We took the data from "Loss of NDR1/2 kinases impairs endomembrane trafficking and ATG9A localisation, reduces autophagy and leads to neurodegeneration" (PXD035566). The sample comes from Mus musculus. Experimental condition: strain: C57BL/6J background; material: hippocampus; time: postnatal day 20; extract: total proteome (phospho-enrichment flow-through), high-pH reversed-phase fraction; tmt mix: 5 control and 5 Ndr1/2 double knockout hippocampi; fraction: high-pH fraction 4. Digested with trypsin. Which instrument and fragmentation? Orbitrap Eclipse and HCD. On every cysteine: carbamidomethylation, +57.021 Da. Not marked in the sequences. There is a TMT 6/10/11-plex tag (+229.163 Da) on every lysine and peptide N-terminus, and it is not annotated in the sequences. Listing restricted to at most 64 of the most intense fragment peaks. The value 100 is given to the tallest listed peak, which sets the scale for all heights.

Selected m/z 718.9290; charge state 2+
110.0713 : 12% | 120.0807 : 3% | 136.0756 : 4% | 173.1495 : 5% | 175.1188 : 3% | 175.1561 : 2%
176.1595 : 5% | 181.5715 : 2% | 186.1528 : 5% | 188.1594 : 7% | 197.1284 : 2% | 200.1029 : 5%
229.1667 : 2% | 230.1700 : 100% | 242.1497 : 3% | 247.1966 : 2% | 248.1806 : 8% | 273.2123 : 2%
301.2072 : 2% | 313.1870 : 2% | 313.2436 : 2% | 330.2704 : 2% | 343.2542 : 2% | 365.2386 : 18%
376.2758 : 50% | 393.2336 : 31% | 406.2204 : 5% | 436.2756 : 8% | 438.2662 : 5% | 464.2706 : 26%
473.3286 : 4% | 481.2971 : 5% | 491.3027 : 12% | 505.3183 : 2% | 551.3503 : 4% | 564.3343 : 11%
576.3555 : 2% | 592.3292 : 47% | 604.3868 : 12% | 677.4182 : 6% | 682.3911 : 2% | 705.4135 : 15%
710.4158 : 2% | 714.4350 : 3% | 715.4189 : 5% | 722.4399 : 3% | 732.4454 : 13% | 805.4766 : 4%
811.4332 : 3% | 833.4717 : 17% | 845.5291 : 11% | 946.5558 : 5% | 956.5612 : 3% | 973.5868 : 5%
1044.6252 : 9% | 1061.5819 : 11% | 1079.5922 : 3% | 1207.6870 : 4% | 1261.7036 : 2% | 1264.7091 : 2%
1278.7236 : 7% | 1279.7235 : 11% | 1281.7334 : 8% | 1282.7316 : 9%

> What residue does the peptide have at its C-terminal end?
The residue is lysine (K).

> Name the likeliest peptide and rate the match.
YAQIQLDK (prob. 99%)

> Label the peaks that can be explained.
y1 376.2758, y2 491.3027, y3 604.3868, y4 732.4454, y5 845.5291, y6 973.5868, y7 1044.6252, b1 393.2336, b2 464.2706, b3 592.3292, b4 705.4135, b5 833.4717, b6 946.5558, b7 1061.5819, y4-H2O 714.4350, y4-NH3 715.4189, y6-NH3 956.5612, a1 365.2386, a2 436.2756, a3 564.3343, a4 677.4182, a5 805.4766, precursor-NH3++ 710.4158, int. AQ 200.1029, int. QI 242.1497, int. AQI 313.1870, immonium Y 136.0756, tag ion 230.1700
Probably mixed in: AHLMEIQVNGGTVAEK [z=3] - b2 438.2662, y2 505.3183, b3 551.3503, y3 576.3555, b4 682.3911, b5 811.4332